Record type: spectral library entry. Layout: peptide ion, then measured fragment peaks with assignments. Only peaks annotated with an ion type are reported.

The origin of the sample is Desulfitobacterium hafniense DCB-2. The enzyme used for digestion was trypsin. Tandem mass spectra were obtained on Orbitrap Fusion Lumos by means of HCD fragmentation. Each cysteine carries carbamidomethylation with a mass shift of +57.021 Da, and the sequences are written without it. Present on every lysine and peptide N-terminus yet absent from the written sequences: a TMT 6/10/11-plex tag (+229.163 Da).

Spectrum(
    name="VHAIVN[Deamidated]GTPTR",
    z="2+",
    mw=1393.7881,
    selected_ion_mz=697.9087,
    productMz=np.array([110.0723, 158.0939, 171.1144, 175.1206, 181.1101, 199.1096, 209.1052, 230.1723, 259.1426, 301.2467, 322.1903, 329.2420, 356.1962, 373.2230, 421.2595, 438.3074, 466.3026, 474.2714, 509.3454, 513.2827, 514.2668, 531.2933, 537.3402, 622.4294, 628.3105, 629.2944, 646.3211, 650.4249, 721.4998, 745.3901, 749.4937, 858.4747, 864.5216, 921.5428, 929.5121, 1004.5792, 1066.5713]),
    relInt=np.array([12, 5, 5, 20, 5, 7, 20, 58, 7, 30, 7, 36, 31, 10, 5, 8, 31, 2, 5, 13, 2, 100, 35, 4, 6, 6, 33, 22, 2, 9, 11, 10, 16, 4, 17, 2, 22]),
    ann=["Imm-H", "y1-NH3", "int(TP-CO)", "y1", "int(HA-CO)", "int(TP)", "int(HA)", "tag ion", "y2-NH3", "a1", "int(HAI)", "b1", "y3-NH3", "y3", "int(HAIV)", "a2", "b2", "y4", "a3", "y5-H2O", "y5-NH3", "y5", "b3", "a4", "y6-H2O", "y6-NH3", "y6", "b4", "a5", "y7", "b5", "y8", "b6", "b7", "y9", "b8-H2O", "y10"]
)
Confidence: 99%

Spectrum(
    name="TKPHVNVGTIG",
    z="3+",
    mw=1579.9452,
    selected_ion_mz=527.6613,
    productMz=np.array([110.0726, 189.1258, 230.1732, 331.2223, 344.7462, 393.2733, 461.8038, 511.3390, 568.3609, 568.8619, 617.8959, 618.3975, 646.4069, 646.9083, 687.9261, 688.4275, 688.4847, 922.6002]),
    relInt=np.array([6, 13, 17, 3, 24, 7, 100, 24, 50, 53, 9, 9, 15, 20, 10, 15, 6, 3]),
    ann=["Imm-H", "y2", "tag ion", "b1", "b2++", "b3++", "b4++", "b5++", "b6++", "b6++ 13C", "b7++", "b7++ 13C", "b8++", "b8++ 13C", "b9-H2O++", "b9-H2O++ 13C", "b2", "b4"]
)
Confidence: 99%

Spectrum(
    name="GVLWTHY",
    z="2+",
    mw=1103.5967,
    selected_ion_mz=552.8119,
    productMz=np.array([110.0724, 136.0771, 159.0933, 211.1209, 221.1054, 230.1725, 239.1162, 259.1992, 287.1945, 301.1325, 319.1432, 358.2686, 386.2638, 420.1917, 462.2743, 471.3539, 499.3488, 657.4318, 685.4291, 758.4823, 768.4664, 786.4773]),
    relInt=np.array([100, 3, 14, 3, 2, 8, 10, 2, 13, 11, 29, 19, 47, 5, 1, 10, 75, 18, 45, 12, 23, 30]),
    ann=["Imm-H", "Imm-Y", "Imm-W", "int(TH-CO)", "int(TH-H2O)", "tag ion", "int(TH)", "a1", "b1", "y2-H2O", "y2", "a2", "b2", "y3", "b6++", "a3", "b3", "a4", "b4", "a5", "b5-H2O", "b5"]
)
Confidence: 98%

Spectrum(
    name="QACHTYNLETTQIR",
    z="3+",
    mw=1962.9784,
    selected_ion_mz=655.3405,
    productMz=np.array([110.0722, 133.0442, 136.0768, 158.0938, 175.1204, 200.1412, 212.1049, 221.1052, 228.1363, 230.1155, 230.1720, 239.1157, 271.1789, 278.1159, 288.2055, 298.0997, 313.1530, 330.2374, 331.1640, 358.2323, 363.6848, 401.2747, 405.2037, 414.2090, 416.2648, 429.2699, 486.7356, 517.3134, 543.7581, 552.7635, 561.3071, 589.3019, 618.3622, 698.3678, 726.3615, 729.3964, 747.4054, 827.4098, 860.4907, 957.5101, 974.5342, 1120.5712, 1137.5981, 1238.6472]),
    relInt=np.array([98, 7, 15, 7, 28, 5, 5, 5, 6, 8, 18, 6, 9, 8, 5, 5, 5, 6, 5, 24, 32, 8, 40, 30, 4, 40, 5, 8, 11, 11, 36, 100, 32, 13, 12, 6, 30, 5, 27, 11, 31, 4, 29, 11]),
    ann=["Imm-H", "Imm-C(cam)", "Imm-Y", "y1-NH3", "y1", "int(NL-CO)", "int(TQ-H2O)", "int(HT-H2O)", "int(NL)", "int(TQ)", "tag ion", "int(HT)", "y2-NH3", "int(YN)", "y2", "int(CH)", "int(TTQ-H2O)", "a1", "int(TTQ)", "b1", "b4++", "a2", "b5-H2O++", "b5++", "y3", "b2", "b6-H2O++", "y4", "b7-H2O++", "b7++", "a3", "b3", "y5", "a4", "b4", "y6-H2O", "y6", "b5", "y7", "y8-NH3", "y8", "y9-NH3", "y9", "y10"]
)
Confidence: 99%

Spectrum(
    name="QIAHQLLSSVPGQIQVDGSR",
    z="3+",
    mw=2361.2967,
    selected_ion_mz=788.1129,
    productMz=np.array([101.0718, 110.0722, 175.1203, 197.1301, 214.1570, 230.1721, 242.1516, 266.1273, 283.1426, 302.1489, 319.1754, 330.2361, 340.2114, 358.2327, 396.2283, 404.2411, 417.1766, 434.2040, 443.3243, 452.2700, 460.7836, 471.3174, 517.3271, 524.2892, 542.3550, 551.8394, 623.3569, 651.4203, 661.3317, 679.4150, 774.4181, 807.4740, 920.5619, 959.4957, 1039.5286, 1056.5516, 1155.6133, 1242.6549, 1329.6854, 1442.7722, 1443.7751]),
    relInt=np.array([11, 21, 9, 4, 4, 6, 7, 3, 27, 3, 39, 4, 36, 12, 9, 100, 4, 4, 5, 4, 33, 17, 8, 4, 54, 7, 4, 15, 8, 47, 9, 12, 4, 12, 8, 74, 4, 10, 10, 5, 5]),
    ann=["Imm-Q", "Imm-H", "y1", "int(VP)", "int(QL-CO)", "tag ion", "int(QL)", "int(HQ)", "int(PGQ)", "y3-NH3", "y3", "a1", "b4++", "b1", "int(PGQI)", "b5++", "y4-NH3", "y4", "a2", "b6-NH3++", "b6++", "b2", "b7++", "int(PGQIQ)", "b3", "b8-H2O++", "int(PGQIQV)", "a4", "y6", "b4", "y7", "b5", "b6", "y9", "y10-NH3", "y10", "y11", "y12", "y13", "y14", "y14 13C"]
)
Confidence: 99%

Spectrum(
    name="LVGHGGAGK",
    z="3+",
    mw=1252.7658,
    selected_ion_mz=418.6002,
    productMz=np.array([110.0722, 167.0942, 195.0893, 230.1722, 315.2623, 318.7081, 338.2137, 343.2575, 347.2194, 375.7302, 376.2796, 378.2253, 414.3317, 433.3012, 442.3269, 456.2707, 471.3535, 499.3488, 504.3390, 561.3608, 618.3826]),
    relInt=np.array([86, 8, 6, 77, 23, 17, 2, 45, 10, 7, 50, 2, 7, 32, 31, 3, 4, 100, 12, 19, 41]),
    ann=["Imm-H", "int(GH-CO)", "int(GH)", "tag ion", "a1", "b4++", "b5-H2O++", "b1", "b5++", "b6++", "y1", "y6++", "a2", "y2", "b2", "y8++", "a3", "b3", "y3", "y4", "y5"]
)
Confidence: 99%